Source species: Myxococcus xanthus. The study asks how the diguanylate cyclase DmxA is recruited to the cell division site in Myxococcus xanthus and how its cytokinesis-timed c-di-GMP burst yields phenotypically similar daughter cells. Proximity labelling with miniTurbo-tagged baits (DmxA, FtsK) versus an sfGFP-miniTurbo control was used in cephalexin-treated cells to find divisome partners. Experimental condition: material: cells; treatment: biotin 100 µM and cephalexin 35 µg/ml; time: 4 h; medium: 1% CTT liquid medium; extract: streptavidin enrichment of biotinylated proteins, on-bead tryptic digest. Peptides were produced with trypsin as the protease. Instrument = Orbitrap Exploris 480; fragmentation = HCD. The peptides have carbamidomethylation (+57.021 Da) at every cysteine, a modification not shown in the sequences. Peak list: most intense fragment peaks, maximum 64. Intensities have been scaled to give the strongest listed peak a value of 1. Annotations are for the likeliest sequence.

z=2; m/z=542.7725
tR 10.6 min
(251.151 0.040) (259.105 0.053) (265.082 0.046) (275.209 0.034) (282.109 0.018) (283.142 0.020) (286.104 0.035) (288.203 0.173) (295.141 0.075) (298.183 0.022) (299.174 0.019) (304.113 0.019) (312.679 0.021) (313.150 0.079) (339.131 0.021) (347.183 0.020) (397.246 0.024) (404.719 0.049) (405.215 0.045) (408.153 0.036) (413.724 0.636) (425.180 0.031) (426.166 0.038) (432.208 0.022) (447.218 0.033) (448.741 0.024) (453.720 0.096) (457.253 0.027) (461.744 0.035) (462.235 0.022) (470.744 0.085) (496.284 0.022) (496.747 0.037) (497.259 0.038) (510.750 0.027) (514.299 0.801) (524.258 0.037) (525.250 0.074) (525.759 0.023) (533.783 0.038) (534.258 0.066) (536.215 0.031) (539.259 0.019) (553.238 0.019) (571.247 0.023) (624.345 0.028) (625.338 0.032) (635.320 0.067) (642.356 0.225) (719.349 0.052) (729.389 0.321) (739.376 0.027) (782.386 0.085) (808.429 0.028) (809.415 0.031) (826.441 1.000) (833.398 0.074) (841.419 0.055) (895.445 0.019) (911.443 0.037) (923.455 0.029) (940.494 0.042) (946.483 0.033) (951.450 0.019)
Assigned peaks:
288.203: y2 +LR
514.299: y4 +PE
642.356: y5 +Q
729.389: y6 +S
826.441: y7 +P
413.724: y7++
470.744: y8++ +N
259.105: b3 +GSN
571.247: b6 +PSQ
496.284: y4-H2O
624.345: y5-H2O
312.679: y5-H2O++
808.429: y7-H2O
809.415: y7-NH3
404.719: y7-H2O++
405.215: y7-NH3++
923.455: y8-NH3
461.744: y8-H2O++
462.235: y8-NH3++
339.131: b4-NH3
425.180: b5-H2O
426.166: b5-NH3
553.238: b6-H2O
534.258: precursor-NH3++
295.141: int(PSQ-H2O)
313.150: int(PSQ)
Best candidate: GSNPSQPELR
Confidence: 99%
Elemental formula: C44H73N15O17
Theoretical neutral mass: 1083.5309 Da
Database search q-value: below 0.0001
Neutral mass: 1083.530 Da
Stretches of unproven order: G1-S2, P7-E8, L9-R10